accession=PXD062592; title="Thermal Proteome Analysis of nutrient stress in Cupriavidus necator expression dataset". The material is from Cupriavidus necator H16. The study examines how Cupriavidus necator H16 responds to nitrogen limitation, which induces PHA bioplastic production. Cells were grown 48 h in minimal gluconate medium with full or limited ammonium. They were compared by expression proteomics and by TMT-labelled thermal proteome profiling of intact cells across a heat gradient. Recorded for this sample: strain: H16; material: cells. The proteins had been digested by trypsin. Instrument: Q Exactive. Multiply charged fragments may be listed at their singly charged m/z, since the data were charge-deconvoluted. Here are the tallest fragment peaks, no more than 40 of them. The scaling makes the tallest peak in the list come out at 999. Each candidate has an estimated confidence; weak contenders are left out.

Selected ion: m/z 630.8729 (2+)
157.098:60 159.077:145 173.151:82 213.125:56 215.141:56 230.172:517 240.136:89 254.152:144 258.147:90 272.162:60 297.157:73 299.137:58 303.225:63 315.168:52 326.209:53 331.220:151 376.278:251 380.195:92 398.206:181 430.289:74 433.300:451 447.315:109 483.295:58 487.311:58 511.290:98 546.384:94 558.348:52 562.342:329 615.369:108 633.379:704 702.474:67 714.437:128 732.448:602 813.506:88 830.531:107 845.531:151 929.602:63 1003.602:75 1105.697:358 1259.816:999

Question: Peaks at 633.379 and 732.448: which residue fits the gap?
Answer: The spacing of 99.069 matches valine (V), whose residue mass is 99.068.

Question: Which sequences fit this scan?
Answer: TGVGTIVAEGK[TMT6plex]
Match confidence: 0.99

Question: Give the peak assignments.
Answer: 157.098 [int GV] | 159.077 [b_2] | 215.141 [int TI] | 230.172 [whole tag] | 240.136 [b_3-H2O] | 254.152 [int GTI-H2O] | 258.147 [b_3] | 272.162 [int GTI] | 297.157 [b_4-H2O] | 315.168 [b_4] | 376.278 [y_1] | 398.206 [b_5-H2O] | 433.300 [y_2] | 511.290 [b_6-H2O] | 562.342 [y_3] | 615.369 [y_4-H2O] | 633.379 [y_4] | 714.437 [y_5-H2O] | 732.448 [y_5] | 845.531 [y_6] | 1003.602 [y_8]

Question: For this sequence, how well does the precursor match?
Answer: The calculated m/z comes out at 630.8717, for an error of +1.9 ppm.

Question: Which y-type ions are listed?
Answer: y1, y2, y3, y4, y5, y6 and y8.

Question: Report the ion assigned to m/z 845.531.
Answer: For m/z 845.531, the assignment is y_6: the last 6 residues (IVAEGK), charge 1+.

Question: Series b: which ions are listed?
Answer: b2, b3 and b4.